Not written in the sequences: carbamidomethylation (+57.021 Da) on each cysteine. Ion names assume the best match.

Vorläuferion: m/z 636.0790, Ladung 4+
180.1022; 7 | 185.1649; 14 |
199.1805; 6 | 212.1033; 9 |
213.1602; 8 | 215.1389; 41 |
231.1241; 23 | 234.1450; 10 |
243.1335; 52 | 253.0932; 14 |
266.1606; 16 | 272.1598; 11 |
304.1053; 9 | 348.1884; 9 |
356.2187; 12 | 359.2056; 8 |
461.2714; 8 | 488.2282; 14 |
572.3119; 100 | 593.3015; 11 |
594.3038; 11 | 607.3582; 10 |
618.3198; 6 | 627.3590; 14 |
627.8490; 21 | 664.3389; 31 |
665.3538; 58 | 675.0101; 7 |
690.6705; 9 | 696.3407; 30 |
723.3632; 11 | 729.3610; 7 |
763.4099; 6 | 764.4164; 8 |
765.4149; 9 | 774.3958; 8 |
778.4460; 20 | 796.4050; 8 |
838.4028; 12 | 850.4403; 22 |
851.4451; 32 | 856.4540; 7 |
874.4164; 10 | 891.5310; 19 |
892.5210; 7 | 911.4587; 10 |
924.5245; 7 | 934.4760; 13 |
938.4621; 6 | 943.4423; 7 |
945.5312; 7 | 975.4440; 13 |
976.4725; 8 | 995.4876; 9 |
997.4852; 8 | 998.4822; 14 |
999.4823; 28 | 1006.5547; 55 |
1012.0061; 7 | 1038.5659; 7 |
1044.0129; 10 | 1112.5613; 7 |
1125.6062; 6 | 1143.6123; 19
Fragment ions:
215.1389 a2
243.1335 b2
356.2187 b3
488.2282 y9++
696.3407 y19+++
723.3632 y7
729.3610 y20+++
774.3958 y8-CH4SO
838.4028 y8
874.4164 y16++
911.4587 y9-CH4SO
938.4621 y17++
975.4440 y9
995.4876 y18++
1012.0061 y19-CH4SO++
1044.0129 y19++
Candidate sequences:
#1 IEIVPNKDDNTLTIHDTGIGM[Oxidation]TK - 90%
Modified residues: oxidation on M21
Chemical formula: C108H181N29O39S
Calculated mass: 2540.2792 Da
Precursor error: +3.0 ppm
Intensity explained: 25%
Precursor neutral mass: 2540.287 Da
Residues the ladder does not order: I1-E2, D8-I14, T17-K23
Probably mixed in: SAIM[Oxidation]SVASFSPR [z=2] - b3 272.1598, y3 359.2056, y5 593.3015, y6 664.3389, y7 763.4099, y8 850.4403

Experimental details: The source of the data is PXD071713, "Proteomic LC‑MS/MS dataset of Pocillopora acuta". The sample under study is from Pocillopora acuta. Digestion was done with trypsin. Spectra were acquired by HCD fragmentation; the instrument was Q Exactive HF.